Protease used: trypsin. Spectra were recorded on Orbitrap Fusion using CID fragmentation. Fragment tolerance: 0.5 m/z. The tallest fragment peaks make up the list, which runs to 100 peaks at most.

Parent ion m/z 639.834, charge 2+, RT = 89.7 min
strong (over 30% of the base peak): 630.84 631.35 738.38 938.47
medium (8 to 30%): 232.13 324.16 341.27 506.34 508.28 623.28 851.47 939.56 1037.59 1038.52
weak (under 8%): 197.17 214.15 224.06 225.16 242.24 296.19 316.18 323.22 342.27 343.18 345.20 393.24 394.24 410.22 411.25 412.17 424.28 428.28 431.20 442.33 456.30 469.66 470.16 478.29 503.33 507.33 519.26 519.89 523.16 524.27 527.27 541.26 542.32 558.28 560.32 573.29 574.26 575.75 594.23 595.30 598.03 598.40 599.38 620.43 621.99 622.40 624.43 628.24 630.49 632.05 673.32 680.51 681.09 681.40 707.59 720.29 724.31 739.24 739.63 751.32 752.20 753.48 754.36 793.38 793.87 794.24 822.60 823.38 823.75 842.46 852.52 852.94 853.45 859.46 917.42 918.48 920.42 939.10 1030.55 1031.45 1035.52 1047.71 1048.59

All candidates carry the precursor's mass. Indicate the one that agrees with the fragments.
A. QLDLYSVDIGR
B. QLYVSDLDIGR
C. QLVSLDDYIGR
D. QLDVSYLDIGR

C (QLVSLDDYIGR).

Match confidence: very high
Interpreted peaks: b2-NH3 (225.16), y2 (232.13), b2 (242.24), b3-NH3 (324.16), b3 (341.27), y3 (345.20), b4-NH3 (411.25), b4-NH3 M+1 (412.17), b4 (428.28), y4 (508.28), y9++ (519.26), b5-NH3 (524.27), b5 (541.26), y5 (623.28), y5 M+1 (624.43), parent-H2O++ (630.84), y6 (738.38), y6 M+1 (739.24), b7-NH3 (754.36), y7 (851.47), y7 M+1 (852.52), b8-NH3 (917.42), b8-NH3 M+1 (918.48), y8 (938.47), b9-NH3 (1030.55), b9-NH3 M+1 (1031.45), y9 (1037.59), y9 M+1 (1038.52)